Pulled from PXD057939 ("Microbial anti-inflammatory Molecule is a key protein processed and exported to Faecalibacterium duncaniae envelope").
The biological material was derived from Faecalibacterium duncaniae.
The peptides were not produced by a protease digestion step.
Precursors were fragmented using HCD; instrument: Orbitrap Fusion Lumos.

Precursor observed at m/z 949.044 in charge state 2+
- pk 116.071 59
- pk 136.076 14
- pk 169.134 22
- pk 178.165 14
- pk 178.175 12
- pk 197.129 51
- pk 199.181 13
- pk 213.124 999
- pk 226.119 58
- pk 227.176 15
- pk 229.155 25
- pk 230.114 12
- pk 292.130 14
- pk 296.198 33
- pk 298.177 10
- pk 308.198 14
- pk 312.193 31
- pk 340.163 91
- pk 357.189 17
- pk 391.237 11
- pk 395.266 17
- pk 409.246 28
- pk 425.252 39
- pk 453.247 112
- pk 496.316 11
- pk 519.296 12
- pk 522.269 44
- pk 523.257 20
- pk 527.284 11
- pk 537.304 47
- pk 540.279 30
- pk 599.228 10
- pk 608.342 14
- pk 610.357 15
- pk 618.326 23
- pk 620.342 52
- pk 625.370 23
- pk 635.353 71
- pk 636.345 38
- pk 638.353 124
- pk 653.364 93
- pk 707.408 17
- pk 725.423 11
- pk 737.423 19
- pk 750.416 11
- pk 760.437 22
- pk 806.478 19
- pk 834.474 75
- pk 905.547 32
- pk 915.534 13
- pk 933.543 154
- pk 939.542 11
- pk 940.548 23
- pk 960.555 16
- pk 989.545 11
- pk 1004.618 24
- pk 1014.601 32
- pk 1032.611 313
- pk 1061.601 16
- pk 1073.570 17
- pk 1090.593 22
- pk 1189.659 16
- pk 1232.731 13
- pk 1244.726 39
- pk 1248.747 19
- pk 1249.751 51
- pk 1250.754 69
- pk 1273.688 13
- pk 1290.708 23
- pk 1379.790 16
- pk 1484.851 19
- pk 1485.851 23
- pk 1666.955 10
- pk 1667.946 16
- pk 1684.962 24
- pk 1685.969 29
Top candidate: SLPQNIPPLTQTPVVVPP (prob. 99%)
Modified residues: none; Elemental formula: C88H145N21O25; Monoisotopic mass: 1896.0720 Da; Explained intensity: 70%; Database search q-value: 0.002; From protein: Beta-casein (CSN2, P02666); Position in protein: 84-101; Organism: Bos taurus; Neutral mass: 1896.073 Da; Order not fixed by the main ion series: S1-P3, Q4-N5, P8-L9, P13-V15
Labelled peaks: {"116.071": "y1", "169.134": "internal PV-CO", "197.129": "internal PV", "213.124": "y2", "226.119": "internal PQ", "230.114": "internal TQ", "296.198": "internal PVV", "298.177": "b3", "308.198": "internal IPP", "312.193": "y3", "340.163": "internal PQN", "395.266": "internal PVVV", "409.246": "internal PPLT", "453.247": "internal LPQN", "522.269": "b5-H2O", "523.257": "b5-NH3", "537.304": "internal PPLTQ", "540.279": "b5", "625.370": "a6", "635.353": "b6-H2O", "638.353": "internal PPLTQT", "653.364": "b6", "750.416": "b7", "960.555": "b9", "1032.611": "y10-H2O", "1061.601": "b10", "1189.659": "b11", "1244.726": "y12", "1273.688": "b12-NH3", "1290.708": "b12", "1666.955": "b16-H2O", "1667.946": "b16-NH3", "1684.962": "b16", "1685.969": "b16 iso1"}